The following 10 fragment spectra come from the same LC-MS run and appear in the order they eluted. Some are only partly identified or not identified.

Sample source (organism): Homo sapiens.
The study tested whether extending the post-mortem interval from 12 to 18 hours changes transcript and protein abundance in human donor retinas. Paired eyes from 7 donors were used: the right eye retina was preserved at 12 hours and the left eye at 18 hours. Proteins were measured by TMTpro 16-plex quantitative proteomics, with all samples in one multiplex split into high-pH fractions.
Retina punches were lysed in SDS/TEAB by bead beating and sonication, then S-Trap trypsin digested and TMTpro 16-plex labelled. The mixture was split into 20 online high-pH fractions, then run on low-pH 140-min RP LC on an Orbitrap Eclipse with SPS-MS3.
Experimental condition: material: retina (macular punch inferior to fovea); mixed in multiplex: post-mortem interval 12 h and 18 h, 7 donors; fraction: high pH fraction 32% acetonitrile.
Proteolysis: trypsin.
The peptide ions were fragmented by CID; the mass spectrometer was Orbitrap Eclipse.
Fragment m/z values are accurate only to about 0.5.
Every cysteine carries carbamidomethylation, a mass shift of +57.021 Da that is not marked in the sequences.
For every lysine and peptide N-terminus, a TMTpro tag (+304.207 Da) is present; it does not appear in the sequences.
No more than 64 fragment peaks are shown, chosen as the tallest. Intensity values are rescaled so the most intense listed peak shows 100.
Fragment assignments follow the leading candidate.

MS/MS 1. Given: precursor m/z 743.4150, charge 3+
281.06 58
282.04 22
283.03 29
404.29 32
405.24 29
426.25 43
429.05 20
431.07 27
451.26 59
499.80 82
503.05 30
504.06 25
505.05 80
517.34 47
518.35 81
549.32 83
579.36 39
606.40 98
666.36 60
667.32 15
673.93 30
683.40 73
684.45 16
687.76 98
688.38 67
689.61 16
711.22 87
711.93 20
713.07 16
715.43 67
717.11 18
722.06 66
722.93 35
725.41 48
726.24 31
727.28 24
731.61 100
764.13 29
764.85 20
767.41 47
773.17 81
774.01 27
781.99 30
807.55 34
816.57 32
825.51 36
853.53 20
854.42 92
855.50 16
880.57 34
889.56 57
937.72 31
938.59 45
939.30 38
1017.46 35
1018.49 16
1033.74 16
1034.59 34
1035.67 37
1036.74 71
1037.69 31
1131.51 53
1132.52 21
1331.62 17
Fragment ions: y1 = 451.26, y2 = 579.36, y3 = 666.36, y4 = 767.41, y5 = 854.42, y6 = 1017.46, y7 = 1131.51, b4 = 683.40, b6++ = 426.25, b7++ = 499.80, b8++ = 549.32, b9++ = 606.40, b10++ = 687.76, b11++ = 731.61, b12++ = 781.99, b13++ = 825.51, b14++ = 889.56, a3 = 518.35, y11-NH3++ or y11-H2O++ = 764.85, y3 isotope = 667.32, b4 isotope = 684.45, y5 isotope = 855.50, y6 isotope = 1018.49, y7 isotope = 1132.52
Leading candidate: IAGHPAFVNYSTSQK
Confidence: high, 99%
Molecular formula: C89[13C]14H160N22[15N]4O28; Precursor mass error: -0.7 ppm; Intensity explained: 46%; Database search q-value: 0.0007; Observed mass: 2227.223 Da

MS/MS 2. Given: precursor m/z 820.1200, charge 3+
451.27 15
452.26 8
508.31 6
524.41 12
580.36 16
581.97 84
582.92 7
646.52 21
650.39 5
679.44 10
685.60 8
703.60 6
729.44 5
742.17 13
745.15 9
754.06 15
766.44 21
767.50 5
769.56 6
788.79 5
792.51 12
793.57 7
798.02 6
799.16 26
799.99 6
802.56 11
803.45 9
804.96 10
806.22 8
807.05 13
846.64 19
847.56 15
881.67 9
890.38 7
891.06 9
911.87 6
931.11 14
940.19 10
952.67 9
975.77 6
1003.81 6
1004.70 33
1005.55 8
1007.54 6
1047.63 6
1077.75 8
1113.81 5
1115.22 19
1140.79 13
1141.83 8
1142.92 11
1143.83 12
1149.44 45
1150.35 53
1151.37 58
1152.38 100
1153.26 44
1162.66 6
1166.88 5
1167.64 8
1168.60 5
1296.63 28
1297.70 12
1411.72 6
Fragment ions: y1 = 451.27, y2 = 580.36, y3 = 679.44, y4 = 766.44, y5 = 952.67, y8 = 1167.64, y9 = 1296.63, y10 = 1411.72, b3 = 1047.63, b3++ = 524.41, b4 = 1162.66, b4++ = 581.97, b5++ = 646.52, b7++ = 703.60, b8++ = 754.06, b10++ = 890.38, b11++ = 940.19, b12++ = 1004.70, b8-H2O++ = 745.15, b10-H2O++ = 881.67, b11-H2O++ = 931.11, y4 isotope = 767.50, y8 isotope = 1168.60, y9 isotope = 1297.70
Leading candidate: FYKN[Deamidated]EGGTWSVEK
Confidence: high, 99%
Molecular formula: C95[13C]21H175N19[15N]6O32; Precursor mass error: +0.8 ppm; Intensity explained: 37%; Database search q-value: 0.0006; Observed mass: 2457.338 Da

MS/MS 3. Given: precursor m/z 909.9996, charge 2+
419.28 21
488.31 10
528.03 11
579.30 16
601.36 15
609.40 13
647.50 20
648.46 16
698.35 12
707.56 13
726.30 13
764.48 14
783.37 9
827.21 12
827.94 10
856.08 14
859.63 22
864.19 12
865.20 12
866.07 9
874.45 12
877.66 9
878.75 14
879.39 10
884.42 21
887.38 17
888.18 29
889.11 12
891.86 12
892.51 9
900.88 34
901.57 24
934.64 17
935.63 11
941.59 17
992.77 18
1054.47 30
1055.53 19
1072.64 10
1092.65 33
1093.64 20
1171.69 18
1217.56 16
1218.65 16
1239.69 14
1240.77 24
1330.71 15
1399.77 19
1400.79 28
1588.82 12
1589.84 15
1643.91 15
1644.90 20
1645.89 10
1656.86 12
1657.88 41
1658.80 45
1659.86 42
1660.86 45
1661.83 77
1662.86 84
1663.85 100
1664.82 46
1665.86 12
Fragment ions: y4 = 488.31, y5 = 601.36, y6 = 764.48, y7 = 877.66, y8 = 934.64, y10 = 1092.65, y11 = 1239.69, y12 = 1399.77, b1 = 419.28, b2 = 579.30, b3 = 726.30, b4 = 783.37, b5 = 884.42, b6 = 941.59, b7 = 1054.47, b8 = 1217.56, b9 = 1330.71, b12 = 1643.91, a3 = 698.35, precursor-H2O++ = 900.88, y8 isotope = 935.63, b7 isotope = 1055.53, y10 isotope = 1093.64
Leading candidate: NCFGTGLYLTLVR as its M+1 isotope
Confidence: high, 99%
Molecular formula: C76[13C]7H133N19[15N]2O22S; Intensity explained: 29%; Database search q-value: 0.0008; Observed mass: 1817.985 Da (M+1 peak)

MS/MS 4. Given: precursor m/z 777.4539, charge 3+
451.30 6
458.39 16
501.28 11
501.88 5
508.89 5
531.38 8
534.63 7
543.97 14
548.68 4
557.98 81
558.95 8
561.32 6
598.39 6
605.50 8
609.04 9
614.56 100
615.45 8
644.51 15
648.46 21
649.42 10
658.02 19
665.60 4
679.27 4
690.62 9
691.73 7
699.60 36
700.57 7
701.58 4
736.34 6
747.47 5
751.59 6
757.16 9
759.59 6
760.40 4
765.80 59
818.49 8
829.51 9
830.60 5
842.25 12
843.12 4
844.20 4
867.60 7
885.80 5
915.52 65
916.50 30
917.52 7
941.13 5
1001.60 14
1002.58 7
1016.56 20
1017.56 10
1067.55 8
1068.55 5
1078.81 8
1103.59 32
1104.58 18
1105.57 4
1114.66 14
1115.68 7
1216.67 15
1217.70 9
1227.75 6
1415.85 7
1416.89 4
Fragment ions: y4 = 561.32, y5 = 648.46, y6 = 747.47, y7 = 818.49, y8 = 915.52, y8++ = 458.39, y9 = 1016.56, y9++ = 508.89, y10 = 1103.59, y11 = 1216.67, y11++ = 609.04, y12++ = 665.60, y14++ = 751.59, y16++ = 844.20, b2 = 531.38, b3 = 644.51, b5 = 829.51, b7 = 1001.60, b7++ = 501.28, b8 = 1114.66, b8++ = 557.98, b9 = 1227.75, b9++ = 614.56, b10++ = 658.02, b11 = 1415.85, b12++ = 757.16, b14++ = 842.25, b18++ = 1078.81, b9-H2O++ = 605.50, b11-H2O++ = 699.60, y5 isotope = 649.42, b5 isotope = 830.60, y8 isotope = 916.50, b7 isotope = 1002.58, y9 isotope = 1017.56, y10 isotope = 1104.58, b8 isotope = 1115.68, y11 isotope = 1217.70, b11 isotope = 1416.89
Leading candidate: LIIGQN[Deamidated]GILSTPAVSCIIR
Confidence: fairly high, 90%
Molecular formula: C97[13C]7H181N25[15N]2O30S; Precursor mass error: +1.5 ppm; Intensity explained: 76%; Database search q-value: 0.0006; Observed mass: 2329.340 Da

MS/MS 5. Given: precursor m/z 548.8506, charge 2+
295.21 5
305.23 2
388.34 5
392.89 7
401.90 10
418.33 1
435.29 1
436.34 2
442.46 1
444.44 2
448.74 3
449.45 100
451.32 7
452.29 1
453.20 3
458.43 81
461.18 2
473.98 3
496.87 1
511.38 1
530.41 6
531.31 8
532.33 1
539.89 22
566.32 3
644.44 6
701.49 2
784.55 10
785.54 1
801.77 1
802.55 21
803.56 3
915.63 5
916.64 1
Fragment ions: y2 = 295.21, y4 = 453.20, y5 = 566.32, b1 = 418.33, b2 = 531.31, b3 = 644.44, b4 = 701.49, b5 = 802.55, b6 = 915.63, b5-H2O = 784.55, precursor-H2O++ = 539.89, b2 isotope = 532.33, b5-H2O isotope = 785.54, b5 isotope = 803.56, b6 isotope = 916.64
Leading candidate: LLIGTLY
Confidence: high, 99%
Molecular formula: C47[13C]7H90N8[15N]2O13; Precursor mass error: +0.2 ppm; Intensity explained: 28%; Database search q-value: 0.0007; Observed mass: 1095.687 Da

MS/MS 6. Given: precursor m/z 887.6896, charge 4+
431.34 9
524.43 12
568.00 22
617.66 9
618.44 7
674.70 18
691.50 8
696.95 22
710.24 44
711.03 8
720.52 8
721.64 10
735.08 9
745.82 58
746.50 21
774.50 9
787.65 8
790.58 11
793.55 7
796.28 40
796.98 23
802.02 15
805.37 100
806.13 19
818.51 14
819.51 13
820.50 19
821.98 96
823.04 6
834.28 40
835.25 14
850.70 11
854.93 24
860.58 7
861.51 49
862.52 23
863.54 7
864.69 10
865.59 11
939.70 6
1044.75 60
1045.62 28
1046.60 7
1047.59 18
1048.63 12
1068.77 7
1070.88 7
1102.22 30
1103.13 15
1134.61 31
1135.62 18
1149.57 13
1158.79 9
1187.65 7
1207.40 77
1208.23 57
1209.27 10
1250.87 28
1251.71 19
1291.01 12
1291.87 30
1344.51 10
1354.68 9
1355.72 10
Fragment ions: y10++ = 720.52, y11++ = 802.02, y15++ = 1044.75, y15+++ = 696.95, y16++ = 1102.22, y17++ = 1158.79, y18++ = 1207.40, y18+++ = 805.37, y19++ = 1250.87, y19+++ = 834.28, b3 = 691.50, b4 = 790.58, b5 = 861.51, b6 = 1047.59, b7 = 1134.61, b5 isotope = 862.52, b6 isotope = 1048.63, b7 isotope = 1135.62
Leading candidate: LLCVAWSPLDPDCIYSGADDFCVHK as its M+1 isotope
Confidence: fairly high, 85%
Molecular formula: C146[13C]14H242N34[15N]4O46S3; Intensity explained: 41%; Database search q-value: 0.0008; Observed mass: 3546.729 Da (M+1 peak)

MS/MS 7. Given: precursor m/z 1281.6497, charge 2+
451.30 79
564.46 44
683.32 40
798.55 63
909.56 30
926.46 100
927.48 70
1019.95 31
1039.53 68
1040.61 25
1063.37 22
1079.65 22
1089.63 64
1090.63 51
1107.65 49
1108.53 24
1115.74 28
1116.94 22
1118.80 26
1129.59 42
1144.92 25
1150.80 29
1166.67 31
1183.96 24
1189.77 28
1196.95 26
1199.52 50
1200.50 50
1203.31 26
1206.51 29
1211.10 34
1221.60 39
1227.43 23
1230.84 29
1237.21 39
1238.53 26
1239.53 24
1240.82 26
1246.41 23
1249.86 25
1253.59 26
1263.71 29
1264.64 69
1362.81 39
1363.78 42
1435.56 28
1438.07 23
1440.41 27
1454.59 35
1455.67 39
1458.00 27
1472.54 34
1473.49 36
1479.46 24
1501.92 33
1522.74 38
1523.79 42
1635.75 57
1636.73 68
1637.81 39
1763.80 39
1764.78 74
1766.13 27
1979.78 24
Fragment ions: y1 = 451.30, y2 = 564.46, y4 = 798.55, y6 = 1089.63, y8 = 1362.81, y9 = 1522.74, y11 = 1764.78, b5 = 926.46, b6 = 1039.53, b7 = 1199.52, b9 = 1472.54, b11 = 1763.80, y5-NH3 = 909.56, b10 or y10 = 1635.75, b5 isotope = 927.48, b6 isotope = 1040.61, y6 isotope = 1090.63, y8 isotope = 1363.78, b9 isotope = 1473.49, y9 isotope = 1523.79
Leading candidate: FSEEELCSWYQSFLK as its M+1 isotope
Confidence: fairly high, 85%
Also possible: FSEEELCSWYQ[Deamidated]SFLK, very low, 10%
Molecular formula: C106[13C]14H175N21[15N]4O34S; Intensity explained: 43%; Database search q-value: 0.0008; Observed mass: 2561.285 Da (M+1 peak)

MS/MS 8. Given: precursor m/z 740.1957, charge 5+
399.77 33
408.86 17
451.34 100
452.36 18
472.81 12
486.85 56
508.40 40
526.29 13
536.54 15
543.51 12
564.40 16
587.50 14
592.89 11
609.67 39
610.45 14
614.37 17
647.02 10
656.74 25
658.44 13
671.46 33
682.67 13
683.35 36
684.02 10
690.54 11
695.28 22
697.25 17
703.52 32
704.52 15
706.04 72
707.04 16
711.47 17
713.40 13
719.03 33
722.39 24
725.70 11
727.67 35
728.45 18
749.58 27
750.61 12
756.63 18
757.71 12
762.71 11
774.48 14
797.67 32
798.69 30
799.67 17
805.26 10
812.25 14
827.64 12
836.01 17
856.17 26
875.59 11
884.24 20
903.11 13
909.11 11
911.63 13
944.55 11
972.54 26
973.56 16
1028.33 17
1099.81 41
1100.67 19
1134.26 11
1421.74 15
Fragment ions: y1 = 451.34, y2 = 614.37, y3 = 671.46, y4 = 728.45, y5 = 875.59, y6 = 972.54, y6++ = 486.85, y7++ = 543.51, y10++ = 706.04, y11++ = 749.58, y13++ = 856.17, b4 = 703.52, b6 = 944.55, b7++ = 508.40, b12++ = 797.67, b14++ = 911.63, b17++ = 1099.81, b18-H2O++ = 1134.26, y1 isotope = 452.36, b4 isotope = 704.52, y6 isotope = 973.56
Leading candidate: VVAELQAGTCFINNYNVSPVELPFGGYK as its M+2 isotope
Confidence: fairly high, 90%
Molecular formula: C157[13C]14H262N36[15N]4O48S; Intensity explained: 45%; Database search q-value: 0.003; Observed mass: 3695.942 Da (M+2 peak)

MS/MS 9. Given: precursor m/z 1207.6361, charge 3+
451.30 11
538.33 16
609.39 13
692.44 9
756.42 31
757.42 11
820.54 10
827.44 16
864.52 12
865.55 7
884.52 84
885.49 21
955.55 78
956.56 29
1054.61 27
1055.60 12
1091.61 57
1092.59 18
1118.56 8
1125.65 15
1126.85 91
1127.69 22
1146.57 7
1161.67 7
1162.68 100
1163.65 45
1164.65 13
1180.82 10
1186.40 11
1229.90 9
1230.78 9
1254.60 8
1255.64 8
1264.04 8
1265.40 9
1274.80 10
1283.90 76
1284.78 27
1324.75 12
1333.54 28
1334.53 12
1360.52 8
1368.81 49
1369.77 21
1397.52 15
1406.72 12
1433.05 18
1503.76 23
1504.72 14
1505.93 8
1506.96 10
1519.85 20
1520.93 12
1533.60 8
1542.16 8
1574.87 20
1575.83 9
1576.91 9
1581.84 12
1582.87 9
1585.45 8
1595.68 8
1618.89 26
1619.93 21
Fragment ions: y1 = 451.30, y2 = 538.33, y3 = 609.39, y4 = 756.42, y5 = 827.44, y6 = 884.52, y7 = 955.55, y8 = 1054.61, y9 = 1125.65, y10 = 1254.60, b5 = 864.52, b8 = 1091.61, b9 = 1162.68, b11 = 1406.72, b12 = 1519.85, b13 = 1618.89, b19++ = 1126.85, b22++ = 1283.90, b27++ = 1506.96, b28++ = 1542.16, b23-H2O++ = 1324.75, y4 isotope = 757.42, b5 isotope = 865.55, y6 isotope = 885.49, y7 isotope = 956.56, y8 isotope = 1055.60, b8 isotope = 1092.59, b9 isotope = 1163.65, b12 isotope = 1520.93, b13 isotope = 1619.93
Leading candidate: VSMELGGLAPFIVFDSANVDQ[Deamidated]AVAGAM[Oxidation]ASK
Confidence: medium, 75%
Also possible: VSMELGGLAPFIVFDSAN[Deamidated]VDQAVAGAM[Oxidation]ASK, very low, 5%; VSMELGGLAPFIVFDSANVDQAVAGAM[Oxidation]ASK as its M+1 isotope, very low, 5%
Observed mass: 3619.886 Da

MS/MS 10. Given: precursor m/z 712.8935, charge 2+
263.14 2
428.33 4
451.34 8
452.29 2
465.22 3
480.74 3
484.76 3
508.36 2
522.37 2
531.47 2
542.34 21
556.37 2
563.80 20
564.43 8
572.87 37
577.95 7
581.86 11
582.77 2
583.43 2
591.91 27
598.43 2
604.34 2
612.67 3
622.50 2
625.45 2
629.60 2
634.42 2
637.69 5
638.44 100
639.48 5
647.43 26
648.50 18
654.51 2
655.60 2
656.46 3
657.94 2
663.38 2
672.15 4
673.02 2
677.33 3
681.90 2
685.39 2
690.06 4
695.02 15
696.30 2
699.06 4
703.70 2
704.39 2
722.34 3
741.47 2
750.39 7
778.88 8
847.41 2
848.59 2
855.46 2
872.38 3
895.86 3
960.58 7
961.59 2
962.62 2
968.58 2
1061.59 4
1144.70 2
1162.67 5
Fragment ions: y2 = 263.14, y4 = 465.22, b4 = 847.41, b5 = 960.58, b6 = 1061.59, b7 = 1162.67, b7-H2O = 1144.70, b5 isotope = 961.59
Leading candidate: LDQWLTTML
Confidence: medium, 70%
Observed mass: 1423.772 Da